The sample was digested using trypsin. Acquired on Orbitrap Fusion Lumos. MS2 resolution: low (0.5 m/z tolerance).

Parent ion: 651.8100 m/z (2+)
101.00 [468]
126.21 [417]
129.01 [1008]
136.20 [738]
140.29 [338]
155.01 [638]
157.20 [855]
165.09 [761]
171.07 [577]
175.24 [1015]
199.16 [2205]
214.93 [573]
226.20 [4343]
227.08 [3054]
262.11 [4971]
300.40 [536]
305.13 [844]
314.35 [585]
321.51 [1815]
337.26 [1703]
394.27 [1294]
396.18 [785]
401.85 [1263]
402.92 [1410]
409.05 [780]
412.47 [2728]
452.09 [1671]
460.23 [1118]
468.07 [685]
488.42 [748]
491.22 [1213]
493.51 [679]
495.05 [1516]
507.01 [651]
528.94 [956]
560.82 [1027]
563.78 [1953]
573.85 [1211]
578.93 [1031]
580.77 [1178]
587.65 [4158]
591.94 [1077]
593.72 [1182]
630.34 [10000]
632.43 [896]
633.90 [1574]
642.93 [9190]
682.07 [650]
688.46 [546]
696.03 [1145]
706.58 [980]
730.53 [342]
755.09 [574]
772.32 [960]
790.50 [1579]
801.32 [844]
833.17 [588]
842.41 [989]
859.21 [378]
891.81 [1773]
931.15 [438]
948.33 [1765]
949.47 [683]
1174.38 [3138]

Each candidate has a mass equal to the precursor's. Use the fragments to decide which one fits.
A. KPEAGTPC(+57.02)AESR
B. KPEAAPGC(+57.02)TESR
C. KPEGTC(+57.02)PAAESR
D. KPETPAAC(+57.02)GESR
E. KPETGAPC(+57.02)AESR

Selected: C, KPEGTC(+57.02)PAAESR. The b and y ions that match come to 6 for A, 6 for B, 11 for C, 6 for D and 7 for E.

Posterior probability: 0.99
Fragment matches:
  175.24 y1
  262.11 y2
  630.34 y6
  790.50 y7
  948.33 y9
  1174.38 y11
  587.65 y11++
  226.20 b2
  157.20 y1-H2O
  772.32 y7-H2O
  578.93 y11-H2O++
  337.26 b3-H2O
  394.27 b4-H2O
  101.00 a1
  412.47 b4 or b8-H2O++
  642.93 prec-H2O++
  949.47 y9 iso1